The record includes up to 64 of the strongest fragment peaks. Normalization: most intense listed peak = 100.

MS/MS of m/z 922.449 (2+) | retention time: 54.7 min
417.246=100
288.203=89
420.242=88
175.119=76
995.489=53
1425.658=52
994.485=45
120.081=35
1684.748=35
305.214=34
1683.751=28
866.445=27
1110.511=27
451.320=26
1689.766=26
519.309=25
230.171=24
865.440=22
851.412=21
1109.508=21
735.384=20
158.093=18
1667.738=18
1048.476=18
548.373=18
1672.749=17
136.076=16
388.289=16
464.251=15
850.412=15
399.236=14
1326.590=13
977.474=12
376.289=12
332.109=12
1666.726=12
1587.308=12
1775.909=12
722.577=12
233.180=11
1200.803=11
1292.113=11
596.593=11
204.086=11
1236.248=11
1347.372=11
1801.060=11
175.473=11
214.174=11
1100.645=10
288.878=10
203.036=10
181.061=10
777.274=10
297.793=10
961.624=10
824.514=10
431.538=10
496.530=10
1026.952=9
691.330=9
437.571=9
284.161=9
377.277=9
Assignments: y1 175.12 | y2 288.20 | y3 417.25 | y7 865.44 | y8 994.49 | y9 1109.51 | b1 420.24 | b2 519.31 | b4 735.38 | b5 850.41 | y1-NH3 158.09 | y3-H2O 399.24 | b7-H2O 1048.48 | int. TDD 332.11 | Imm-F 120.08 | tag ion 305.21 | y8 13C 995.49 | y9 13C 1110.51
Sequences that fit:
1) [+304.2071]-DVTDDESFVDELR (near certain, 99%)
Mods: a TMTpro tag on the N-terminus
Chemical formula: C72[13C]7H123N17[15N]2O31
Matched intensity: 51%
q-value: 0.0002
Protein: Sorting nexin 14 (Snx14, A0A8I6AT69)
Protein positions: 182-194
Measured neutral mass: 1842.883 Da

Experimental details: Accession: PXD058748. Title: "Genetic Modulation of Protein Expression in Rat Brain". The sample originates from Rattus norvegicus. Conditions of this sample: material: whole brain. The proteins were cleaved with trypsin. Fragmentation by HCD; spectra measured on Orbitrap Fusion.